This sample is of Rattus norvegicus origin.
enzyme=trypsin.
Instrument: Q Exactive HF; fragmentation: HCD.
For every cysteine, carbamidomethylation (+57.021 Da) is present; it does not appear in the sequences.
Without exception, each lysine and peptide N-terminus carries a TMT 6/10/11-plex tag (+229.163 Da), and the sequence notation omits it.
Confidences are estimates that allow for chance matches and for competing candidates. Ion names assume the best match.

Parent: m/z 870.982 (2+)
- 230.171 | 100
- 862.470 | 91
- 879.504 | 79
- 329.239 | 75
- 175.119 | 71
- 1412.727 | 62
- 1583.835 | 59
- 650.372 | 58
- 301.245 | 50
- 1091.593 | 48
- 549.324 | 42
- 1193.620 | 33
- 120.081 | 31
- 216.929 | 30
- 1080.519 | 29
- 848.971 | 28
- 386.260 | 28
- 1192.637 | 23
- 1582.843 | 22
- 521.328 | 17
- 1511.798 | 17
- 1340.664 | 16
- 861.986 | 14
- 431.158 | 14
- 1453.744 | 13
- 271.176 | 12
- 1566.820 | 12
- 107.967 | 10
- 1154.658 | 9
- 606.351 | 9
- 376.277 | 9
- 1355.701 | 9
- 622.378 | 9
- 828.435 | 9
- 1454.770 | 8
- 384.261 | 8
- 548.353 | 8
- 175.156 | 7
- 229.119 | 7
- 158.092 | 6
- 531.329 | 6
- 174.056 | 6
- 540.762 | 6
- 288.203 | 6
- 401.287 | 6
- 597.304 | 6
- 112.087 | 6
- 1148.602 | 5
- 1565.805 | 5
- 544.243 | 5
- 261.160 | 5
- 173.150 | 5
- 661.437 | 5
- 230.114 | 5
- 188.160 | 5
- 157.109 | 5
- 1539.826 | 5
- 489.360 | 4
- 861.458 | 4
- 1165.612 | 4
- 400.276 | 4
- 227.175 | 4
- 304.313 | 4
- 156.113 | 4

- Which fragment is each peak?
  y1: 175.119
y2: 288.203
y3: 401.287
y4: 548.353
y5: 661.437
y6: 879.504
y8: 1091.593
y9: 1192.637
y10: 1355.701
y11: 1412.727
b1: 329.239
b2: 386.260
b3: 549.324
b4: 650.372
b7: 1080.519
b8: 1193.620
b9: 1340.664
b10: 1453.744
y1-H2O: 157.109
y1-NH3: 158.092
y2-NH3: 271.176
y3-NH3: 384.261
y4-NH3: 531.329
a1: 301.245
a3: 521.328
a4: 622.378
a8: 1165.612
parent-H2O++: 861.986
parent-NH3++: 862.470
internal-LL: 227.175
internal-IF: 261.160
internal-PDW(+31.99): 431.158
internal-PDW(+31.99)I: 544.243
Imm-R-NH3: 112.087
Imm-F: 120.081
cleaved tag: 230.171

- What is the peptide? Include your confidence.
  VGYTPDW(+31.99)IFLLR
Confidence: highly likely
Also possible: none found